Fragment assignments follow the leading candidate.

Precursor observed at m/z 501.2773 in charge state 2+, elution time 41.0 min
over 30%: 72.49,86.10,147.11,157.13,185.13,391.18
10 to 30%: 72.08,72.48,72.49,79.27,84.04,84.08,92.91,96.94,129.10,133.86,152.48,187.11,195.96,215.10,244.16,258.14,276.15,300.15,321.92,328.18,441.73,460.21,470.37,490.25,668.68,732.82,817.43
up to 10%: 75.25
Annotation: 147.11 is y_1 +K, 276.15 is y_2 +E, 391.18 is y_3 +N(deam), 490.25 is y_4 +V, 817.43 is y_7 +DVL, 185.13 is b_2 +AL, 300.15 is b_3 +D, 129.10 is y_1-H2O, 258.14 is y_2-H2O, 157.13 is a_2, 187.11 is internal DV-CO, 215.10 is internal DV, 328.18 is internal LDV, 72.08 is V immonium, 84.04 is E-H2O immonium, 84.08 is K-NH3 immonium, 86.10 is L/I immonium
Candidate: ALDVLVN(deam)EK
Confidence in the match: confident
Mods: deamidation on N7 | Intensity explained: 68% | Neutral mass: 1000.540 Da | Order taken from the database: A1-L2, V4-L5

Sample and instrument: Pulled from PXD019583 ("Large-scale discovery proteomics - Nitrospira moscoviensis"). This sample is of Nitrospira moscoviensis origin. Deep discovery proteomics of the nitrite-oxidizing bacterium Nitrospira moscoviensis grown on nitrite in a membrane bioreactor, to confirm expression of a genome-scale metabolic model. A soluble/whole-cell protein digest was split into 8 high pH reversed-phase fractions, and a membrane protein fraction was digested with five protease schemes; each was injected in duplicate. Sample details: run type: fraction series; strain: M-1; genome: NZ_CP011801.1; material: cells; medium: NOB mineral salts medium with nitrite; setting: membrane bioreactor, steady state; extract: soluble protein fraction, high pH reversed-phase fractionated; fraction: high pH fraction 1. Proteins were cut into peptides with trypsin. MS/MS acquired on Q Exactive.